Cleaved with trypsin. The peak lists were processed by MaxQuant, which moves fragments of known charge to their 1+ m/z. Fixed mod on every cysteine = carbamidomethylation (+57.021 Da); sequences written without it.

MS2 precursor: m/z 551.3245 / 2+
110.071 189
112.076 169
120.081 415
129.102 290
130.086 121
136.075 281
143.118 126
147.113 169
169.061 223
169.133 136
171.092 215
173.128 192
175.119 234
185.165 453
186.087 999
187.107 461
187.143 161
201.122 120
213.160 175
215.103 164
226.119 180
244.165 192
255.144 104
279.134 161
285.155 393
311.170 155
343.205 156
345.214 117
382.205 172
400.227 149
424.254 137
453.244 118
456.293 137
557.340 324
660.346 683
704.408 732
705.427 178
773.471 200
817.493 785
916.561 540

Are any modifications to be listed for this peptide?
None.

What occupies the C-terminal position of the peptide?
Arginine, symbol R.

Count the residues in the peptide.
10 residues long.

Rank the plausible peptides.
1. GQVIFTLAPR, probability 99%

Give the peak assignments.
175.119,y1
343.205,y3
456.293,y4
557.340,y5
704.408,y6
817.493,y7
916.561,y8
186.087,b2
285.155,b3
255.144,y2-NH3
169.061,b2-NH3
185.165,int VI-CO
213.160,int VI
120.081,immonium F

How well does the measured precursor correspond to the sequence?
theoretical_mz=551.3244; error=+0.2 ppm.

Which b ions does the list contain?
b2 and b3.

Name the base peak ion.
The signal at m/z 186.087 is annotated b2: the first 2 residues (GQ), charge 1+.

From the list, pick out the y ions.
y1, y3, y4, y5, y6, y7 and y8.